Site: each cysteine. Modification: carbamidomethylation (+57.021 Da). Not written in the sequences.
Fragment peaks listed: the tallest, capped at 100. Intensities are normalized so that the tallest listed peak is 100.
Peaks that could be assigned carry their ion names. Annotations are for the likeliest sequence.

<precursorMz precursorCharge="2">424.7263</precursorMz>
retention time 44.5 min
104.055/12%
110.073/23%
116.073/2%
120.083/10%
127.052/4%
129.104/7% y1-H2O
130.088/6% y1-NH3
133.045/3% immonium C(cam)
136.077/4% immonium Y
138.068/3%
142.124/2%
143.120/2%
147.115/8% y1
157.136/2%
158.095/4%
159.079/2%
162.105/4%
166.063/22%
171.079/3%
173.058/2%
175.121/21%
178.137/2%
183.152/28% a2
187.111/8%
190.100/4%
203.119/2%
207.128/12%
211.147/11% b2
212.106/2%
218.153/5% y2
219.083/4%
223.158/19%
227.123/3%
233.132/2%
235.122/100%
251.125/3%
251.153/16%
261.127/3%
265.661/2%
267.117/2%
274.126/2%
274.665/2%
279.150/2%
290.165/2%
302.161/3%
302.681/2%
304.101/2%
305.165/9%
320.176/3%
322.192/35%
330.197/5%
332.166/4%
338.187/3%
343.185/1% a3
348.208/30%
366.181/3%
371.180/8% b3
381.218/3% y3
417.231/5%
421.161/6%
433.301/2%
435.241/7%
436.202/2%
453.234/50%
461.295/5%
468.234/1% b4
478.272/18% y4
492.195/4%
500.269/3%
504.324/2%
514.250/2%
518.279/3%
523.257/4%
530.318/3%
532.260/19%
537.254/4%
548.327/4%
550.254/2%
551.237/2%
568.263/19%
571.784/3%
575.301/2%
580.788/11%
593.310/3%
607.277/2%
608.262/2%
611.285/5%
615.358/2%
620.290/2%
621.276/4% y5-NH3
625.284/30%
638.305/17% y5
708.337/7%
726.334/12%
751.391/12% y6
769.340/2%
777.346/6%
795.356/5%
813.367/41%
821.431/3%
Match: PLCPYAK
Conf.: very likely, 90%
Also possible: none
Chemical formula: C39H61N9O10S
Monoisotopic mass: 847.4262 Da
Error: +13.9 ppm
Share of listed intensity explained: 16%
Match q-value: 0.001
Termini: one end was not made by the enzyme

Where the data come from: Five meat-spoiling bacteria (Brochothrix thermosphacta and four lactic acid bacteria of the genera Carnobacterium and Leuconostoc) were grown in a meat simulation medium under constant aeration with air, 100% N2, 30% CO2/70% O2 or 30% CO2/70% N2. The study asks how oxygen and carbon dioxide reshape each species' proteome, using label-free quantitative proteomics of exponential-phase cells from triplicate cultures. Protein digestion was performed with trypsin. The mass spectrometer used was Q Exactive HF-X, with HCD as the fragmentation method.